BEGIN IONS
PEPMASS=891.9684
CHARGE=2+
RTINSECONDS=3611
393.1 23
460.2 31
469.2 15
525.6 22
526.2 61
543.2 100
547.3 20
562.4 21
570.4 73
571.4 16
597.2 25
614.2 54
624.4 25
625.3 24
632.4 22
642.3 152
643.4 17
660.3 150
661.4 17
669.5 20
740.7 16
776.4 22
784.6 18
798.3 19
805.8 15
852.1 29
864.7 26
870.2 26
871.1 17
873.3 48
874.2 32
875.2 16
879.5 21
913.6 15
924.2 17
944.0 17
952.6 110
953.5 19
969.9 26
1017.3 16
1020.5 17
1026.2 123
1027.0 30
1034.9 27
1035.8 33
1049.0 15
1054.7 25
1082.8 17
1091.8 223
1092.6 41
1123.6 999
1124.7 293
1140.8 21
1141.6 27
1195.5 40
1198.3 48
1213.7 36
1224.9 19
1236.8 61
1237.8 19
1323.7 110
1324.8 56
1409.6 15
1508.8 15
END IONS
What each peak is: 460.2 = b5 | 562.4 = y10(2+) | 570.4 = y5 | 571.4 = y5 isotope | 632.4 = a7 | 642.3 = b7-18 | 643.4 = b7-18 isotope | 660.3 = b7 | 661.4 = b7 isotope | 669.5 = y6 | 1123.6 = y10 | 1124.7 = y10 isotope | 1195.5 = b12-18 | 1213.7 = b12 | 1236.8 = y11 | 1237.8 = y11 isotope | 1323.7 = y12 | 1324.8 = y12 isotope | 1508.8 = b15
Assignment: GDMGVSIPIEDVPVVQK (prob. 0.99)
Mods: none; Molecular formula: C78H131N19O26S; Monoisotopic mass: 1781.9233 Da; Matched intensity: 58%; Backbone bonds with an ion: 6 of 16; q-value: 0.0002; Observed mass: 1781.922 Da

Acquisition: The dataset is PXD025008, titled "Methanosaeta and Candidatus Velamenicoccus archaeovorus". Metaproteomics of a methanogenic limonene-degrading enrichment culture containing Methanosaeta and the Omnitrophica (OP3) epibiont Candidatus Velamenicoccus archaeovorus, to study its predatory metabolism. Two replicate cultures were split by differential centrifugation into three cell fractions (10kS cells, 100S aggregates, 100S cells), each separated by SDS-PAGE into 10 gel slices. The sample was digested using trypsin. Fragment spectra were generated by CID and measured on LTQ Orbitrap Velos. MS2 resolution: low (0.5 m/z tolerance).